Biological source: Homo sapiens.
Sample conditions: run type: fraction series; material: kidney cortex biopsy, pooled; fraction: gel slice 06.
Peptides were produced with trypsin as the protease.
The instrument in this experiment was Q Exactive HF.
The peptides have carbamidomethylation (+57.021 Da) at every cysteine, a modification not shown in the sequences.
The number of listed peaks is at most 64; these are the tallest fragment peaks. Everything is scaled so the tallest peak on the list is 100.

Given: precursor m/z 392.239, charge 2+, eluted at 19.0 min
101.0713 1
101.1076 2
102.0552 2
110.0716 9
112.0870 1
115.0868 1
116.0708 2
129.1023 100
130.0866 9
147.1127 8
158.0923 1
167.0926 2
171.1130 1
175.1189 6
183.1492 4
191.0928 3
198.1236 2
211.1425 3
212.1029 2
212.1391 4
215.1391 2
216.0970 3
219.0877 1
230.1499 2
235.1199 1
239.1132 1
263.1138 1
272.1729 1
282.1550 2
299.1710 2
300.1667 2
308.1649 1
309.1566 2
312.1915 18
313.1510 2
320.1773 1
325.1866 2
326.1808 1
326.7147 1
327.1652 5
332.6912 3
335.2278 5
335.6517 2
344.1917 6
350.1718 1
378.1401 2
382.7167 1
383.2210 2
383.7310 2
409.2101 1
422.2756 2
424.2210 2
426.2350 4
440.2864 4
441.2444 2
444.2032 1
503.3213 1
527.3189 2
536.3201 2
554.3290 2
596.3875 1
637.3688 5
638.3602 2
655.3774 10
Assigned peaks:
147.11 y1
554.33 y6
655.38 y7
230.15 b2
637.37 b7
129.10 y1-H2O
130.09 y1-NH3
212.14 b2-H2O
101.11 a1
383.73 prec-NH3++
Possible identities:
1) KTPAAPAK, probability 0.90
Mods: none; Molecular formula: C35H62N10O10; Calculated monoisotopic mass: 782.4650 Da; Share of listed intensity explained: 51%; Bonds covered: 3 of 7; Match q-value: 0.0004; Protein: Gamma-aminobutyric acid receptor subunit alpha-3 (GABRA3, P34903); Residues: 383-390; Species: Homo sapiens; Order taken from the database: P3-A7